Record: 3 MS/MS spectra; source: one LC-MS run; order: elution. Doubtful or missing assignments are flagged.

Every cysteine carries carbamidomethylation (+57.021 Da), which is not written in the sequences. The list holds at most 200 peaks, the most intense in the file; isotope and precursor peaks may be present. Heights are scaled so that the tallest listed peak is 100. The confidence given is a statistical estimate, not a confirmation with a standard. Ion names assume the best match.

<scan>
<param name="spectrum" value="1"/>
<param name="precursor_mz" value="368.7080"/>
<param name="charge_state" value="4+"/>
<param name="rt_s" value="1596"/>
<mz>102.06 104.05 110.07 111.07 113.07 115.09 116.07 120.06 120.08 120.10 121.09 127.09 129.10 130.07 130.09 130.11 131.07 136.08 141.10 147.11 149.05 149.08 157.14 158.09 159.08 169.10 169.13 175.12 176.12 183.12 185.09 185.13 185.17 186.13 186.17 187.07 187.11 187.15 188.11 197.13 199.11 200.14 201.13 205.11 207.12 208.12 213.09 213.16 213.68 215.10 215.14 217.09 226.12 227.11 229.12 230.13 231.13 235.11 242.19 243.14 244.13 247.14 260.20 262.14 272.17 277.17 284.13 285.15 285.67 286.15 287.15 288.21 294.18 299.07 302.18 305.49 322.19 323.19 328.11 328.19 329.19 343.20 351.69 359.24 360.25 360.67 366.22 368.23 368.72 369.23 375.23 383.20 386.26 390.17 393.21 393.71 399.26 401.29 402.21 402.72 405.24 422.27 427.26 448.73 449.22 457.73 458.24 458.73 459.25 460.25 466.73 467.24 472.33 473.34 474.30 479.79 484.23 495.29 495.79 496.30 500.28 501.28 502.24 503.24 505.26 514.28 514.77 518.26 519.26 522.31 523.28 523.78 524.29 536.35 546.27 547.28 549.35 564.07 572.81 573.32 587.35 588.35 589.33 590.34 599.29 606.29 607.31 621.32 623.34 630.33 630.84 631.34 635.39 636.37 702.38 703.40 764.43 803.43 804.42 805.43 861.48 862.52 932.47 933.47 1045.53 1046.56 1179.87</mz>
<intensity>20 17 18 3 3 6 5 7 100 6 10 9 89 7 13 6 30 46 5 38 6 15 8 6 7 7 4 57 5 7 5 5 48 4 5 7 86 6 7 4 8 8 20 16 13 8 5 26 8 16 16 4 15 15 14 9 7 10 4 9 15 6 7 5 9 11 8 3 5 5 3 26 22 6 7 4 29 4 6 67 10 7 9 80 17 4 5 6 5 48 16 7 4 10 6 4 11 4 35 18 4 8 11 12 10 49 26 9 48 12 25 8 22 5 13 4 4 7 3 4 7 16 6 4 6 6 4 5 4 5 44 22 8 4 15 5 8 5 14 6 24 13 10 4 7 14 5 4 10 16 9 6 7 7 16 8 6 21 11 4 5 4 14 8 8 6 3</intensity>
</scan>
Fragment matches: 175.12 = y1 +R; 322.19 = y2 +F; 459.25 = y3 +H; 230.13 = y3++; 587.35 = y4 +K; 294.18 = y4++; 702.38 = y5 +D; 351.69 = y5++; 803.43 = y6 +T; 402.21 = y6++; 932.47 = y7 +E; 466.73 = y7++; 523.28 = y8++ +L; 572.81 = y9++ +V; 630.33 = y10++ +D; 213.16 = b2 +VI; 328.19 = b3 +D; 427.26 = b4 +V; 158.09 = y1-NH3; 393.21 = y6-H2O++; 457.73 = y7-H2O++; 514.28 = y8-H2O++; 621.32 = y10-H2O++; 185.17 = a2; 201.13 = internal-ID-CO; 215.14 = internal-LE-CO; 229.12 = internal-ID; 243.14 = internal-LE; 244.13 = internal-DK; 102.06 = imm E; 110.07 = imm H; 120.08 = imm F; 121.09 = imm F isotope; 176.12 = y1 isotope; 186.17 = a2 isotope; 329.19 = b3 isotope; 393.71 = y6-H2O++ isotope; 458.24 = y7-H2O++ isotope; 458.73 = y7-H2O++ 2nd isotope; 467.24 = y7++ isotope; 514.77 = y8-H2O++ isotope; 523.78 = y8++ isotope; 524.29 = y8++ 2nd isotope; 573.32 = y9++ isotope; 588.35 = y4 isotope; 933.47 = y7 isotope
Top candidate: VIDVLETDKHFR
Confidence: 99%
Modifications: none
Termini: one end was not made by the enzyme

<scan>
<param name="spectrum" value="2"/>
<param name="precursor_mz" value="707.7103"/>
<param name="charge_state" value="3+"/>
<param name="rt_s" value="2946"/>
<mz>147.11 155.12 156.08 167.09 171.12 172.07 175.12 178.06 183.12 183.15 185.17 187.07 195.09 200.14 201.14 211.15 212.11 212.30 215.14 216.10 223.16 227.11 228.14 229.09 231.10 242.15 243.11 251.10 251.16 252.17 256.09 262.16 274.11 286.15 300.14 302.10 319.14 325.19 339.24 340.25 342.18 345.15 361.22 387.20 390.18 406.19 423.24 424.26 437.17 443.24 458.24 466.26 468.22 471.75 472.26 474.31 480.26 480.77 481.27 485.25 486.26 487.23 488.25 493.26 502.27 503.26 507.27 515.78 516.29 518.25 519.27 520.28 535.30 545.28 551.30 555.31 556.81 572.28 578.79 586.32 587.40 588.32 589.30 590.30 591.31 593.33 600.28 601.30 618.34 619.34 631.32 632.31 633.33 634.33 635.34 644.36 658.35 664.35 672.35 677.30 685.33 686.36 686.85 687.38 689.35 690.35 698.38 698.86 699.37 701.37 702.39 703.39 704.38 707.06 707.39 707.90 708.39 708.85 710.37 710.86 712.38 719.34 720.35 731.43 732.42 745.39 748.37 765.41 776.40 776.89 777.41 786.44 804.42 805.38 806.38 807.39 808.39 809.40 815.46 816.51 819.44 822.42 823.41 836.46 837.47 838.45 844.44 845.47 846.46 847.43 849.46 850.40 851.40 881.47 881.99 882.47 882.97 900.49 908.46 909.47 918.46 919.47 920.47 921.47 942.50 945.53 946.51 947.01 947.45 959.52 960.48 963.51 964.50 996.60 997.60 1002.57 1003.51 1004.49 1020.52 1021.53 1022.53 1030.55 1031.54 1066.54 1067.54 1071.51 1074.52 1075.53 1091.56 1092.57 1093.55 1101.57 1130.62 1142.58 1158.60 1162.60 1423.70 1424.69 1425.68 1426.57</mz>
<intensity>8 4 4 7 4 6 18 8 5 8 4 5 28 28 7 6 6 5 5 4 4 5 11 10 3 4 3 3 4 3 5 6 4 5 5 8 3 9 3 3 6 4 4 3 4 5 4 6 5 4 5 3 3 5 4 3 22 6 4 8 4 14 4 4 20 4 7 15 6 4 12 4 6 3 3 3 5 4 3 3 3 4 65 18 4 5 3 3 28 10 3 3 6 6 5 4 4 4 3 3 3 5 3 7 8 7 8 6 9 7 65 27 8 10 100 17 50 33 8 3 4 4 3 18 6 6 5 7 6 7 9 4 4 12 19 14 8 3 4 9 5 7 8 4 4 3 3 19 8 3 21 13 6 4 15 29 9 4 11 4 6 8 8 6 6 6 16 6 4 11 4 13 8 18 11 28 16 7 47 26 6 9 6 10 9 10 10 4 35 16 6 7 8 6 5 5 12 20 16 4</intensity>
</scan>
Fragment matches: 175.12 = y1 +R; 502.27 = y4 +PTE; 589.30 = y5 +S; 702.39 = y6 +I; 849.46 = y7 +F; 963.51 = y8 +N; 1020.52 = y9 +G; 1091.56 = y10 +A; 1162.60 = y11 +A; 195.09 = b2 +GH; 406.19 = b4 +PN; 519.27 = b5 +I; 618.34 = b6 +V; 731.43 = b7 +I; 845.47 = b8 +N; 423.24 = b8++; 959.52 = b9 +N; 480.26 = b9++; 1030.55 = b10 +A; 515.78 = b10++; 551.30 = b11++ +A; 1158.60 = b12 +G; 710.37 = b14++ +NF; 909.47 = b18++; 387.20 = y3-H2O; 572.28 = y5-NH3; 286.15 = y5-H2O++; 1074.52 = y10-NH3; 942.50 = b9-NH3; 471.75 = b9-NH3++; 507.27 = b10-NH3++; 701.37 = b14-H2O++; 167.09 = a2; 1130.62 = a12; 172.07 = internal-GN; 200.14 = internal-NI-CO; 212.11 = internal-PN; 228.14 = internal-NI; 243.11 = internal-AGN; 300.14 = internal-NNA; 319.14 = internal-GNF; 325.19 = internal-PNI; 342.18 = internal-INN; 390.18 = internal-AGNF; 424.26 = internal-PNIV; 201.14 = internal-NI-CO isotope; 472.26 = b9-NH3++ isotope; 480.77 = b9++ isotope; 481.27 = b9++ 2nd isotope; 516.29 = b10++ isotope; 590.30 = y5 isotope; 591.31 = y5 2nd isotope; 619.34 = b6 isotope; 703.39 = y6 isotope; 1021.53 = y9 isotope; 1022.53 = y9 2nd isotope; 1075.53 = y10-NH3 isotope; 1092.57 = y10 isotope
Top candidate: GHPNIVINNAAGNFISPTER
Confidence: 99%
Modifications: none
Termini: one end was not made by the enzyme

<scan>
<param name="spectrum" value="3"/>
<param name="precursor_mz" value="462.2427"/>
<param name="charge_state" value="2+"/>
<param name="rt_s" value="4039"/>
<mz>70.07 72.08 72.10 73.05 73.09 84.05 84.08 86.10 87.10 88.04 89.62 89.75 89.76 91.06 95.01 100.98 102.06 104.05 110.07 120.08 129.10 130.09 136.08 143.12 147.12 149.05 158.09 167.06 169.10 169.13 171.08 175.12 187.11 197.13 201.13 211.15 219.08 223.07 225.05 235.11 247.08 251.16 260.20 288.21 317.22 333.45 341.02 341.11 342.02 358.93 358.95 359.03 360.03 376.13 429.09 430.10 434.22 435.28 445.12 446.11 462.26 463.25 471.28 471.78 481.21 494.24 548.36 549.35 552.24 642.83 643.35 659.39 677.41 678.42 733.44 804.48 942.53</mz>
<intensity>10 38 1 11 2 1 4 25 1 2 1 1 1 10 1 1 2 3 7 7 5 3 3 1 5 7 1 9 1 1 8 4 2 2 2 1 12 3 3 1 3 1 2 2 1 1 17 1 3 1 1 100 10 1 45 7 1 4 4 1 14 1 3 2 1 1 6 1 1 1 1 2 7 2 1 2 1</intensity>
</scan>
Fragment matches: 175.12 = y1 +R; 288.21 = y2 +L; 435.28 = y3 +F; 548.36 = y4 +I; 677.41 = y5 +E; 247.08 = b2 +DM; 376.13 = b3 +E; 158.09 = y1-NH3; 88.04 = a1; 219.08 = a2; 84.05 = imm E-H2O; 86.10 = imm L/I; 102.06 = imm E; 104.05 = imm M; 120.08 = imm F; 87.10 = imm L/I isotope; 678.42 = y5 isotope
Top candidate: DMEIFLR
Confidence: 50%
Alternative assignments: anything else [50%]

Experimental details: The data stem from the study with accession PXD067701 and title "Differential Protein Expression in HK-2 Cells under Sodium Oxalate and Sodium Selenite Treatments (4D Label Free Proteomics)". Sampled organism(s): Homo sapiens. Recorded for this sample: strain: HK-2; material: cells. Enzyme: trypsin. Instrument: Q Exactive, HCD.